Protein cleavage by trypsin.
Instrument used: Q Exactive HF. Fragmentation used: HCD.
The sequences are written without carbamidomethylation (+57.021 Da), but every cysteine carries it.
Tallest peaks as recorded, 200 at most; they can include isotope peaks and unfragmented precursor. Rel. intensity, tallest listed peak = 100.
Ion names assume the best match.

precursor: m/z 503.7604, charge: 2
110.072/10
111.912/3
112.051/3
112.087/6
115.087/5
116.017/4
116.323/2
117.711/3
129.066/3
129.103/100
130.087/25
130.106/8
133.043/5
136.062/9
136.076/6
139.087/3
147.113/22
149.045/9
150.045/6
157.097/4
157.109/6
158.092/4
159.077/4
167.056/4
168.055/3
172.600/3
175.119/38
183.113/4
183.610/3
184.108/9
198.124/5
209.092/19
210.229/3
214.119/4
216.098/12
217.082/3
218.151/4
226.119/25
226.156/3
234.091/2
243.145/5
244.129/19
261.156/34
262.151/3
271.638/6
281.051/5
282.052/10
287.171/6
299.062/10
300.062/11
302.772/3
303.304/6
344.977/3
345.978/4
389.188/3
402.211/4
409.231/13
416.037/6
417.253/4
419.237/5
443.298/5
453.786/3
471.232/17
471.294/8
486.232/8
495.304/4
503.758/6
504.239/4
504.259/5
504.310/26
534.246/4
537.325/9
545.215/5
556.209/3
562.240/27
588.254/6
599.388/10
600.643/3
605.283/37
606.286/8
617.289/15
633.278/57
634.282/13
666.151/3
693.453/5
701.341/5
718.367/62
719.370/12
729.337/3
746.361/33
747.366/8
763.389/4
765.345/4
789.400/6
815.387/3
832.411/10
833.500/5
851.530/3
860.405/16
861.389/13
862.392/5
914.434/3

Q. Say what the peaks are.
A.
ion	m/z
y1 +K	147.113
y2 +N	261.156
b4	402.211
b5 +C	562.240
b6 +A	633.278
b7 +I	746.361
b8 +N	860.405
y1-H2O	129.103
y1-NH3	130.087
y2-H2O	243.145
y2-NH3	244.129
b5-NH3	545.215
b7-NH3	729.337
a5	534.246
a6	605.283
a7	718.367
a8	832.411
prec²⁺	503.758
R-NH3 immonium	112.087
C(cam) immonium	133.043
y1-H2O iso1	130.106
prec²⁺ iso1	504.259
a6 iso1	606.286
b6 iso1	634.282
a7 iso1	719.370
b7 iso1	747.366

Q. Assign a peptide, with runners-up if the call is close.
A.
1. RGTSCAINK 98%

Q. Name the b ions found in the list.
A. b4, b5, b6, b7 and b8.